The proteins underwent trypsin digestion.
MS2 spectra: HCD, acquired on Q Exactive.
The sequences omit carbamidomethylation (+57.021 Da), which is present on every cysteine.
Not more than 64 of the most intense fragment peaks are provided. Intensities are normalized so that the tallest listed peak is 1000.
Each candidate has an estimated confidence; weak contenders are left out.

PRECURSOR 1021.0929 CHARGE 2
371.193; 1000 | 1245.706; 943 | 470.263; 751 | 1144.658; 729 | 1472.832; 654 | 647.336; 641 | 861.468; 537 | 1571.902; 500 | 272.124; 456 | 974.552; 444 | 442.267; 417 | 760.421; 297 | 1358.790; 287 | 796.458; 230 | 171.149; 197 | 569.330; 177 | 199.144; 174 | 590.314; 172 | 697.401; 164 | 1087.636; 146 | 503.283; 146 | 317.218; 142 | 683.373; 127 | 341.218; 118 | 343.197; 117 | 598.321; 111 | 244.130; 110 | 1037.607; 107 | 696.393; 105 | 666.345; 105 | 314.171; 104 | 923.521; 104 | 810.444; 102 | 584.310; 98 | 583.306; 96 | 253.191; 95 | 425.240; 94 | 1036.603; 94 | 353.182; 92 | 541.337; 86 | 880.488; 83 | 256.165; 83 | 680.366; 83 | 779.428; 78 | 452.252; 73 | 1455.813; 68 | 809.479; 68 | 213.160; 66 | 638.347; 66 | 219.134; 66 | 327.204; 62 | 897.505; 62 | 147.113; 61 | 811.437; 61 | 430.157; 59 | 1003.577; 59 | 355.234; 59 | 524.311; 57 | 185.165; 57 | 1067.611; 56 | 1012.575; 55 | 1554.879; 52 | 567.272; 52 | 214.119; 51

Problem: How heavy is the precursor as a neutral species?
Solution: Take the m/z, subtract 1.00728, multiply what remains by 2, and you get 2040.171 Da.

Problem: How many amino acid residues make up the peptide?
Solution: It has 21 residues.

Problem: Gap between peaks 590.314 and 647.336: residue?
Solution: The spacing comes out at 57.022. That corresponds to glycine (G), residue mass 57.021.

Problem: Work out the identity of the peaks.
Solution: 371.193 b4, 1245.706 y13, 470.263 b5, 1144.658 y12, 1472.832 y15, 647.336 y7, 861.468 y9, 1571.902 y16, 272.124 int VDG, 974.552 y10, 442.267 a5, 760.421 y8, 1358.790 y14, 796.458 b8, 171.149 a2, 569.330 b6, 199.144 b2, 590.314 y6, 1087.636 y11, 503.283 y5, 317.218 y3, 683.373 b7, 343.197 a4, 666.345 b7-NH3, 314.171 b3, 353.182 b4-H2O, 541.337 a6, 256.165 int GVV, 779.428 b8-NH3, 452.252 b5-H2O, 1455.813 y15-NH3, 327.204 int VNL, 897.505 b9, 147.113 y1, 1067.611 b11, 1012.575 parent-NH3++, 1554.879 y16-NH3, 214.119 int VN

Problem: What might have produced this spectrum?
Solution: VVDGVVNLTGLLTLGSGEGLK
Match confidence: strong, 90%

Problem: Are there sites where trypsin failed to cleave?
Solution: No.

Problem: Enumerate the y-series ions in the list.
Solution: y1, y3, y5, y6, y7, y8, y9, y10, y11, y12, y13, y14, y15 and y16.

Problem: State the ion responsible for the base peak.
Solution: Ion b4 is the peak at m/z 371.193: the first 4 residues (VVDG), charge 1+.

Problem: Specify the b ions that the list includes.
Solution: b2, b3, b4, b5, b6, b7, b8, b9 and b11.